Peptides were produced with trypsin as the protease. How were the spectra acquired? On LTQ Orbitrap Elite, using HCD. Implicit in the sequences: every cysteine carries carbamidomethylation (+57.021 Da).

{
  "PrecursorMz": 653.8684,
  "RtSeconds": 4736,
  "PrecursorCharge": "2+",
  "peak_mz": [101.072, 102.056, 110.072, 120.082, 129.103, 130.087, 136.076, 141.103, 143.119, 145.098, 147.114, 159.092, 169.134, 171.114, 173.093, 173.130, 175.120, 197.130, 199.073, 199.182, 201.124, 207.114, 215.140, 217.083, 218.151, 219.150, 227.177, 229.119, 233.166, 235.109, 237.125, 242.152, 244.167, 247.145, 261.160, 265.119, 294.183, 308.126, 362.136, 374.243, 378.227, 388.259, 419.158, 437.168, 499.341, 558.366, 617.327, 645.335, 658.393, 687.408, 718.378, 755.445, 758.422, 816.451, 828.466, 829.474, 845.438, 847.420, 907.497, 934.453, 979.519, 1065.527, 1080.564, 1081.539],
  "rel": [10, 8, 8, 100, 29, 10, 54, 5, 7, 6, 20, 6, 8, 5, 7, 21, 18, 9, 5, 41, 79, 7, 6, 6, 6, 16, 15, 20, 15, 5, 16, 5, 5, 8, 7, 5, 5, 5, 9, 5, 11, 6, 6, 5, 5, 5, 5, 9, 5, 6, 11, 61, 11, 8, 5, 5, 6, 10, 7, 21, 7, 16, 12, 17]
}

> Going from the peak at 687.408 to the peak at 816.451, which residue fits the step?
A residue mass of 129.043, that of glutamate (E), matches the observed gap of 129.043.

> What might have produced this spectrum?
1. LITYEEGLAVAK 99%

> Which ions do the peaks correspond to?
102.056 (Imm-E) | 129.103 (y1-18) | 130.087 (y1-17) | 136.076 (Imm-Y) | 147.114 (y1) | 199.182 (a2) | 201.124 (y2-17) | 218.151 (y2) | 227.177 (b2) | 242.152 (int GLA) | 388.259 (y4) | 558.366 (y6) | 687.408 (y7) | 816.451 (y8) | 979.519 (y9) | 1080.564 (y10)

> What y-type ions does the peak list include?
y1, y2, y4, y6, y7, y8, y9 and y10.

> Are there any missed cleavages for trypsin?
Missed cleavages: none.

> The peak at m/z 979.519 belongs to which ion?
The peak at m/z 979.519 is the ion y9, which here means the last 9 residues (YEEGLAVAK), charge 1+.

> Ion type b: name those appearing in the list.
b2.